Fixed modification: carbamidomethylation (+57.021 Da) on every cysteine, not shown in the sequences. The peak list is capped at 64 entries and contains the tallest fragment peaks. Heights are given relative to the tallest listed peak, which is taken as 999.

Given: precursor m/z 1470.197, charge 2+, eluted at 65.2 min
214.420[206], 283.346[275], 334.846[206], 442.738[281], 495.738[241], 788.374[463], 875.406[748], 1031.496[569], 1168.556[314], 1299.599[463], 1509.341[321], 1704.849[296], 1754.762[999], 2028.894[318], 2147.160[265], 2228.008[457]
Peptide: TSGKPVAASLCIGPEGDMHGVSPGECAVR
Assignment confidence: 0.90
Also possible: none
Modifications: only the fixed ones | Molecular formula: C121H199N37O42S3 | Calculated monoisotopic mass: 2938.3735 Da | Bond coverage: 7 of 28 | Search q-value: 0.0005 | Stretches of unproven order: T1-A8, S9-I12, G13-D17, G20-V21, P23-R29
Interpreted peaks: 788.374 [y7]; 875.406 [y8]; 1031.496 [y10]; 1168.556 [y11]; 1299.599 [y12]; 1754.762 [y17]; 2228.008 [y21]

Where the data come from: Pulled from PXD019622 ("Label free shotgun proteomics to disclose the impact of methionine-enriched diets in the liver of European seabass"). Taxonomy: Dicentrarchus labrax. Digestion: trypsin. Acquired on Q Exactive.